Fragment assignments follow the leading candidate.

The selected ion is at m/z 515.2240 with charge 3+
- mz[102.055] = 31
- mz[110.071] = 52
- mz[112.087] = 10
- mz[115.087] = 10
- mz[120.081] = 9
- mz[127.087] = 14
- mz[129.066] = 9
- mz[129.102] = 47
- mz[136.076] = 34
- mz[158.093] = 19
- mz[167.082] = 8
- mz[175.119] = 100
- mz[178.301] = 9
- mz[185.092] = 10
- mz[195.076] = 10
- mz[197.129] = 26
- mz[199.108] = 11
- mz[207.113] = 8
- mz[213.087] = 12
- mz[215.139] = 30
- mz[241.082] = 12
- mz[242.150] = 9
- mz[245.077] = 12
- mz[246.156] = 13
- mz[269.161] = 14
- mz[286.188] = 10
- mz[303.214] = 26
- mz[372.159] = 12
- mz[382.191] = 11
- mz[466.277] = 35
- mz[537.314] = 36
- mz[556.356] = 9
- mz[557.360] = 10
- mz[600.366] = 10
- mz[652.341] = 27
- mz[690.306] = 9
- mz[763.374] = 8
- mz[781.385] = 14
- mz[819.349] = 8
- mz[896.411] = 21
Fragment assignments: y1 +R at 175.119 | y2 +K at 303.214 | y3 +Y at 466.277 | y4 +A at 537.314 | y4++ at 269.161 | y5 +D at 652.341 | y6 +E at 781.385 | y7 +D at 896.411 | y1-NH3 at 158.093 | y2-NH3 at 286.188 | y6-H2O at 763.374 | y6-H2O++ at 382.191 | b3-H2O at 372.159 | a1 at 102.055 | a2 at 215.139 | int ED at 245.077 | imm R-NH3 at 112.087 | imm Y at 136.076
Putative peptide: ELM(ox)EEDEDAYKR
Reliability: 0.99
Alternatives: n/a
Modified residues: oxidation on M3
Precursor error: -0.4 ppm
Explained intensity: 59%
Backbone bonds with an ion: 7 of 11
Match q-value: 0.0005
Residues the ladder does not order: E1-E5

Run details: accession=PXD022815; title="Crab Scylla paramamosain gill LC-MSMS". This sample is of Scylla paramamosain origin. Proteolytic enzyme: trypsin. Instrument = Orbitrap Fusion Lumos; fragmentation = HCD.